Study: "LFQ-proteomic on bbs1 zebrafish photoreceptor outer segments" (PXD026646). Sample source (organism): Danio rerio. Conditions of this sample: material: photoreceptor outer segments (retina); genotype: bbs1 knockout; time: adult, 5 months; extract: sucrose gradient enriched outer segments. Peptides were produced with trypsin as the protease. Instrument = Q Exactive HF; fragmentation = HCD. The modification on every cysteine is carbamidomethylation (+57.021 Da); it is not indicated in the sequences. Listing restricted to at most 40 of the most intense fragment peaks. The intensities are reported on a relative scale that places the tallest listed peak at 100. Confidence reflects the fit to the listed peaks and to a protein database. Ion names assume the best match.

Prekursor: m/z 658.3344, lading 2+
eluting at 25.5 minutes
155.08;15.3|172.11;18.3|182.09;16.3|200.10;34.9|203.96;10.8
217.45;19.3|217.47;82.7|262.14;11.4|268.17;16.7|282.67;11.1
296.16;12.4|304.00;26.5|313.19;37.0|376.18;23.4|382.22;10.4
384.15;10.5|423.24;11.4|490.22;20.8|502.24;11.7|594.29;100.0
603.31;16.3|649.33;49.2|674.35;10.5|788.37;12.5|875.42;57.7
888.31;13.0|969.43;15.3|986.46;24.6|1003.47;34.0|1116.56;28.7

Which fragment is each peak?
mz,ion
262.14,y2 +DK
376.18,y3 +N
490.22,y4 +N
603.31,y5 +L
674.35,y6 +A
875.42,y8 +SN
1003.47,y9 +Q
502.24,y9(2+)
1116.56,y10 +I
594.29,y11(2+) +A
200.10,b2 +QA
313.19,b3 +I
986.46,y9-17
182.09,b2-18
296.16,b3-17
423.24,b4-18
172.11,a2
649.33,prec-18(2+)

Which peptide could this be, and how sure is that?
QAIQSNALNNDK
Estimated confidence: 99%
Also possible: n/a

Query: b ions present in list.
b2 and b3.

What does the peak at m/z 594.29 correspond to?
The ion y11(2+) accounts for m/z 594.29: the last 11 residues (AIQSNALNNDK), charge 2+.

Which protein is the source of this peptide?
Metadherin a (mtdha, A0A2R8QJH1), residues 318 to 329.

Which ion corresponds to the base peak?
The peak at m/z 594.29 is assigned to y11(2+), which represents the last 11 residues (AIQSNALNNDK), charge 2+.